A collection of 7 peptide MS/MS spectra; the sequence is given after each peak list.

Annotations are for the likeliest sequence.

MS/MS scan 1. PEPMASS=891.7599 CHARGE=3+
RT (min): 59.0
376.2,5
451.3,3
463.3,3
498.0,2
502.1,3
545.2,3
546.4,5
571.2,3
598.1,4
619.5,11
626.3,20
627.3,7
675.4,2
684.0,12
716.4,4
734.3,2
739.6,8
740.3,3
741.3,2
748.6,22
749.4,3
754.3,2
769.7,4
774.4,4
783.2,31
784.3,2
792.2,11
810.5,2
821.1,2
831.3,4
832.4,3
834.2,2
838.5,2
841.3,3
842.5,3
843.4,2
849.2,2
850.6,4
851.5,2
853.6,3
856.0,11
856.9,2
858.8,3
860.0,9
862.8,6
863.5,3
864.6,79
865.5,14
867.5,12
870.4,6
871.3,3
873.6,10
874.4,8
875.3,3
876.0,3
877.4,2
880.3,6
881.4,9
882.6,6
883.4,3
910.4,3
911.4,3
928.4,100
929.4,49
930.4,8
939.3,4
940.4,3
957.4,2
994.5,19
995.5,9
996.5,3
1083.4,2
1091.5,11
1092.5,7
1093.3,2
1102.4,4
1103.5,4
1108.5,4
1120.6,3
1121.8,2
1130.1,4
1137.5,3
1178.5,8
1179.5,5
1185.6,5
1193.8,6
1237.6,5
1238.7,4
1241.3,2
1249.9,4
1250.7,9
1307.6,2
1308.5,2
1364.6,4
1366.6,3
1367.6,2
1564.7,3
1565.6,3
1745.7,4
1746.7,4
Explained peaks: [(545.2, "y5"), (716.4, "y7 +GN"), (831.3, "y8 +D"), (928.4, "y9 +P"), (1091.5, "y10 +Y"), (1178.5, "y11 +S"), (1307.6, "y12 +E"), (783.2, "y14++ +EE"), (376.2, "b1 +(+304.21)-A"), (463.3, "b2 +S"), (626.3, "b3 +Y"), (810.5, "b5 +PS"), (881.4, "b6 +A"), (994.5, "b7 +I"), (1108.5, "b8 +N"), (1237.6, "b9 +E"), (619.5, "b9++"), (1366.6, "b10 +E"), (684.0, "b10++"), (748.6, "b11++ +E"), (792.2, "b12++ +S"), (1745.7, "b13 +Y"), (873.6, "b13++"), (910.4, "y9-H2O"), (863.5, "b6-H2O"), (1564.7, "b12-H2O"), (864.6, "b13-H2O++"), (627.3, "b3 13C"), (929.4, "y9 13C"), (995.5, "b7 13C"), (1092.5, "y10 13C"), (1179.5, "y11 13C"), (1238.7, "b9 13C"), (1308.5, "y12 13C"), (1367.6, "b10 13C"), (1746.7, "b13 13C")]
Peptide: (+304.21)-ASYPSAINEEESYPDGNEGAIR
Probability: 99%
Theoretical neutral mass: 2672.2527 Da; Error: +1.9 ppm; Protein's organism: Homo sapiens

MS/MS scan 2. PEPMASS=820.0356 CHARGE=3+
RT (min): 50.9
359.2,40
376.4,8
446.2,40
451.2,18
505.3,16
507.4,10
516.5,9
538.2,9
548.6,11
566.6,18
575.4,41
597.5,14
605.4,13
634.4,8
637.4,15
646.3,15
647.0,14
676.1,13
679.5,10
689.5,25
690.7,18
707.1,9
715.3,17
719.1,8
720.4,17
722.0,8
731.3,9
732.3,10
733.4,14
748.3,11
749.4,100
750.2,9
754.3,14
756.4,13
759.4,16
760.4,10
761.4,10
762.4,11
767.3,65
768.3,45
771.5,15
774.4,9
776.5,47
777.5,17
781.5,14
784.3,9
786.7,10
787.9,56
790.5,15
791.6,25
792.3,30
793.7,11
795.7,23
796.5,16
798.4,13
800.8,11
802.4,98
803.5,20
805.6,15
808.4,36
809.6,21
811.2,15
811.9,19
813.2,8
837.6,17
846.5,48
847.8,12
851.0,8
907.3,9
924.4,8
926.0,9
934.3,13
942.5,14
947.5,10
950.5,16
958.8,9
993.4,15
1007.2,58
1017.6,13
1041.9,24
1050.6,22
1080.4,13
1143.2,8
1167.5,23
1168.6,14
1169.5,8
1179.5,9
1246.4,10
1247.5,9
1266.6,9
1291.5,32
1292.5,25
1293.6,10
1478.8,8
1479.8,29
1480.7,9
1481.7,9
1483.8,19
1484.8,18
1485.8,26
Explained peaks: [(359.2, "y3 +PSR"), (446.2, "y4 +S"), (1291.5, "y11"), (646.3, "y11++"), (733.4, "y13++ +SS"), (846.5, "y15++ +PE"), (767.3, "b4"), (993.4, "b6 +PE"), (1167.5, "b8 +SS"), (950.5, "b14++"), (1007.2, "b15++ +L"), (1050.6, "b16++ +S"), (749.4, "b4-H2O"), (750.2, "b4-H2O 13C"), (1168.6, "b8 13C"), (1292.5, "y11 13C")]
Peptide: (+304.21)-DSPYPESSPDM(+15.99)EEDLSPSR
Probability: 99%
Theoretical neutral mass: 2457.0814 Da; Error: +1.4 ppm; Protein's organism: Homo sapiens

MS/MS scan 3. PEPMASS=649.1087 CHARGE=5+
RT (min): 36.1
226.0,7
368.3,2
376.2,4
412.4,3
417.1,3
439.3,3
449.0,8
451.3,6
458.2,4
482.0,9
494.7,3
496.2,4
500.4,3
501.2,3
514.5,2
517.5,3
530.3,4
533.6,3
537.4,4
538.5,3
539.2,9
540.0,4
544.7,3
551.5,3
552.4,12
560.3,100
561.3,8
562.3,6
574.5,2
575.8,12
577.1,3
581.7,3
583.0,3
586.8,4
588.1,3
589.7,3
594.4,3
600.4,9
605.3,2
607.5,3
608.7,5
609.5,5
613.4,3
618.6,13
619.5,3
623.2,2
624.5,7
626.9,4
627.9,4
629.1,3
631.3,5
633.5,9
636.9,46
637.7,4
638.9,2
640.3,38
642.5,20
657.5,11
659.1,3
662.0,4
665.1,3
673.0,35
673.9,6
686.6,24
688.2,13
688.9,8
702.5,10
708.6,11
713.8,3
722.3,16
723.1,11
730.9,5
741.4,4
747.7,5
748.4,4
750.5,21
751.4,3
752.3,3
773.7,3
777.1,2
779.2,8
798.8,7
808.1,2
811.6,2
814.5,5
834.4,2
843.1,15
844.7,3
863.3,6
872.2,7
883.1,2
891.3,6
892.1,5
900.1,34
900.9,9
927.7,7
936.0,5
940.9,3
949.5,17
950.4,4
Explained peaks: [(636.9, "y12++"), (686.6, "y13++ +V"), (750.5, "y14++ +Q"), (843.1, "y16++ +GQ"), (900.1, "y17++ +N"), (633.5, "y18+++ +V"), (708.6, "y20+++ +PQ"), (560.3, "b7++"), (673.0, "b9++ +PQ"), (722.3, "b10++ +V"), (949.5, "y18++ or y9-H2O")]
Peptide: (+304.21)-RQEDGTQPQVNGQQVGC(+45.99)VTDGHHASSR
Probability: 99%
Theoretical neutral mass: 3240.5073 Da; Error: -0.1 ppm; Protein's organism: Homo sapiens

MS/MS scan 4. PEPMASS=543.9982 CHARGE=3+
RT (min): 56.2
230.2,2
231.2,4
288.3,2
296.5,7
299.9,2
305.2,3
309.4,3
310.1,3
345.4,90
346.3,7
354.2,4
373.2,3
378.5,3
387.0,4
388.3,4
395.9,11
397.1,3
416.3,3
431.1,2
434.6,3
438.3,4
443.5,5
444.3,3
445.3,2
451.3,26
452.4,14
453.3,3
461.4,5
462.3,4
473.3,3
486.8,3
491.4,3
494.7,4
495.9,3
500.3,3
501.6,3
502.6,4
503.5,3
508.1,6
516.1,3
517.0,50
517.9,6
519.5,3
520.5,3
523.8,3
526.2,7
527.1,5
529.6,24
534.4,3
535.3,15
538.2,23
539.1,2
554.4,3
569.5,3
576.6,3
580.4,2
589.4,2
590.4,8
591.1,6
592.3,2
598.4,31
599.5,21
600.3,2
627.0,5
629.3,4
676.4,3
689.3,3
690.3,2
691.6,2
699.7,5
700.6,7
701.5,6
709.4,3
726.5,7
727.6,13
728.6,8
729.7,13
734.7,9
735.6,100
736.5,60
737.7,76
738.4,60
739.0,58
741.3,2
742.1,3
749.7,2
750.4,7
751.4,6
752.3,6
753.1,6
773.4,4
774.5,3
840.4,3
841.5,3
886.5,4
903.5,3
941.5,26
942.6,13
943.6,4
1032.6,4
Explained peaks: [(451.3, "y1 +K(+304.21)"), (598.4, "y2 +F"), (727.6, "y3 +E"), (840.4, "y4 +L"), (941.5, "y5 +T"), (461.4, "b1 +(+304.21)-R"), (689.3, "b3 +LD"), (345.4, "b3++"), (395.9, "b4++ +T"), (903.5, "b5 +L"), (1032.6, "b6 +E"), (517.0, "b6++"), (538.2, "p-H2O+++"), (728.6, "y3 13C"), (942.6, "y5 13C")]
Peptide: (+304.21)-RLDTLEFK(+304.21)
Probability: 99%
Theoretical neutral mass: 1628.9747 Da; Error: -1.2 ppm; Protein's organism: Homo sapiens

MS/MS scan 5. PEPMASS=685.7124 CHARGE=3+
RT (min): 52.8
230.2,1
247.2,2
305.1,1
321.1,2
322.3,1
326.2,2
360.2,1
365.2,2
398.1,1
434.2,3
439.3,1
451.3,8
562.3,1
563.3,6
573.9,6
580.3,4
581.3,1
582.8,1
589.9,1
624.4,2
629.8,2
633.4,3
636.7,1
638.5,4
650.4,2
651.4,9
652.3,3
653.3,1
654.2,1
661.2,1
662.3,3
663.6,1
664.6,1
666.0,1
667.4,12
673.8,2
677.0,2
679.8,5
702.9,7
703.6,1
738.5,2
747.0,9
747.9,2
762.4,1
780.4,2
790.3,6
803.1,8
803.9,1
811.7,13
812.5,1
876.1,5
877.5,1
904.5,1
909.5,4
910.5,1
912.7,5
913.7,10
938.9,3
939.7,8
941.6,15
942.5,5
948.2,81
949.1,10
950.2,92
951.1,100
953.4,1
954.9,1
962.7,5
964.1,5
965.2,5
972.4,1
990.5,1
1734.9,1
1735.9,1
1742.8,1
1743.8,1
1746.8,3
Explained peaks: [(451.3, "y1 +K(+304.21)"), (580.3, "y2 +E"), (651.4, "y3 +A"), (780.4, "y4 +E"), (909.5, "y5 +E"), (747.0, "y10++"), (811.7, "y11++ +E"), (434.2, "b1 +(+304.21)-E"), (563.3, "b2 +E"), (662.3, "b3 +V"), (790.3, "b4 +Q"), (990.5, "b6 +SL"), (573.9, "b7++ +R"), (638.5, "b8++ +E"), (702.9, "b9++ +E"), (803.1, "b11++ +AE"), (624.4, "y8-H2O++"), (679.8, "p-H2O+++"), (581.3, "y2 13C"), (652.3, "y3 13C"), (910.5, "y5 13C")]
Peptide: (+304.21)-EEVQSLREEAEK(+304.21)
Probability: 99%
Theoretical neutral mass: 2054.1141 Da; Error: +0.6 ppm; Protein's organism: Homo sapiens

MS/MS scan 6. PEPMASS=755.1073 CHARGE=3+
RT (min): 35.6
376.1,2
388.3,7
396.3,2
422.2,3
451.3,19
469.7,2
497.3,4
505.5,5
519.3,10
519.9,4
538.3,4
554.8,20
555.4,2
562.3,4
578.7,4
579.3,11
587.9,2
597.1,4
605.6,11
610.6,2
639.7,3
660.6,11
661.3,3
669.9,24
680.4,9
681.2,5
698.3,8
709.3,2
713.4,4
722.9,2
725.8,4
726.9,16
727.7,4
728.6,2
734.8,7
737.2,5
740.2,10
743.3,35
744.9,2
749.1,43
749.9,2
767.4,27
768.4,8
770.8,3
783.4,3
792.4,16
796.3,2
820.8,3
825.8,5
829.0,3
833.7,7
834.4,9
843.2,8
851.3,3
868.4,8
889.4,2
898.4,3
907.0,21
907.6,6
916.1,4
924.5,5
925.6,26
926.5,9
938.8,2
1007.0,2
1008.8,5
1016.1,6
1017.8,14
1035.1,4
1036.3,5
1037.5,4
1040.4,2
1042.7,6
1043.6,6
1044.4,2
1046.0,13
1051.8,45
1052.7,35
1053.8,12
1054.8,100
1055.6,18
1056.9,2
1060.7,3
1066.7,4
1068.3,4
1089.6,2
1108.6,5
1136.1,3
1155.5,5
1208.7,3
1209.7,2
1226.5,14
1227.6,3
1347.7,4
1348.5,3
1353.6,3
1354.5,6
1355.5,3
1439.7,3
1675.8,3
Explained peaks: [(451.3, "y1 +K(+304.21)"), (579.3, "y2 +Q"), (680.4, "y3 +T"), (767.4, "y4 +S"), (868.4, "y5 +T"), (925.6, "y6 +G"), (1155.5, "y8 +TE"), (1226.5, "y9 +A"), (1439.7, "y11 +NV"), (1108.6, "b5"), (554.8, "b5++"), (605.6, "b6++ +T"), (669.9, "b7++ +E"), (698.3, "b8++ +G"), (792.4, "b10++ +TS"), (843.2, "b11++ +T"), (907.0, "b12++ +Q"), (562.3, "y2-NH3"), (834.4, "b11-NH3++ or b11-H2O++"), (681.2, "y3 13C"), (768.4, "y4 13C"), (926.5, "y6 13C"), (1227.6, "y9 13C")]
Peptide: (+304.21)-SK(+304.21)NVATEGTSTQK(+304.21)
Probability: 99%
Theoretical neutral mass: 2262.3001 Da; Error: -0.0 ppm; Protein's organism: Homo sapiens

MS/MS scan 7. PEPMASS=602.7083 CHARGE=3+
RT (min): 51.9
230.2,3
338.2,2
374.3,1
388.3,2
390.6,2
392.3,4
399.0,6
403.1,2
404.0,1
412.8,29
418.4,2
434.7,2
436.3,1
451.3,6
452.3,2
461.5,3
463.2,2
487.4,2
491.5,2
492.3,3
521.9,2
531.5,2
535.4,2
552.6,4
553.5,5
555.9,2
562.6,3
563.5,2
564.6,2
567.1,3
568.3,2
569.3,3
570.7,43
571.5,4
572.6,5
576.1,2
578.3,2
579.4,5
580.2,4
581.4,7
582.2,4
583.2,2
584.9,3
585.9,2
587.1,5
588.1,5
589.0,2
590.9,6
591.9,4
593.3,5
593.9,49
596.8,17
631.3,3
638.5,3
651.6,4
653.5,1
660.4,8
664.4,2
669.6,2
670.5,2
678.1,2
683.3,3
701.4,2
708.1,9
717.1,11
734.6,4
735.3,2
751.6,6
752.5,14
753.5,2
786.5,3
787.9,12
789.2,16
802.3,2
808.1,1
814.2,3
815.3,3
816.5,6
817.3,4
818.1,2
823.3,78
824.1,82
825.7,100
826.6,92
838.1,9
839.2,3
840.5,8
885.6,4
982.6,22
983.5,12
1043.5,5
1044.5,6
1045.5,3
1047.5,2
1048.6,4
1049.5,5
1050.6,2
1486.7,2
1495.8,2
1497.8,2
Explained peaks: [(487.4, "y5"), (701.4, "y7 +TL"), (885.6, "y9 +PS"), (982.6, "y10 +P"), (392.3, "b1 +(+304.21)-S"), (412.8, "b2++ +K(+304.21)"), (461.5, "b3++ +P"), (553.5, "b5++ +PS"), (660.4, "b7++ +TL"), (717.1, "b8++ +L"), (752.5, "b9++ +A"), (787.9, "b10++ +A"), (816.5, "b11++ +G"), (708.1, "y11++ or b8-H2O++"), (596.8, "p-H2O+++"), (983.5, "y10 13C")]
Peptide: (+304.21)-SK(+304.21)PPSTLLAAGR
Probability: 99%
Theoretical neutral mass: 1805.1020 Da; Error: +0.6 ppm; Protein's organism: Homo sapiens

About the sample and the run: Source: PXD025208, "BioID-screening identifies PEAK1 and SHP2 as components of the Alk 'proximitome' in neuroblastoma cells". The material is from Homo sapiens. Experimental condition: strain: neuroblastoma cell line expressing inducible ALK-BirA*; material: cells; extract: streptavidin pull-down of biotinylated proteins. Protein cleavage by trypsin. The peptide ions were fragmented by CID; the mass spectrometer was Orbitrap Fusion Lumos. Fragment tolerance: 0.5 m/z.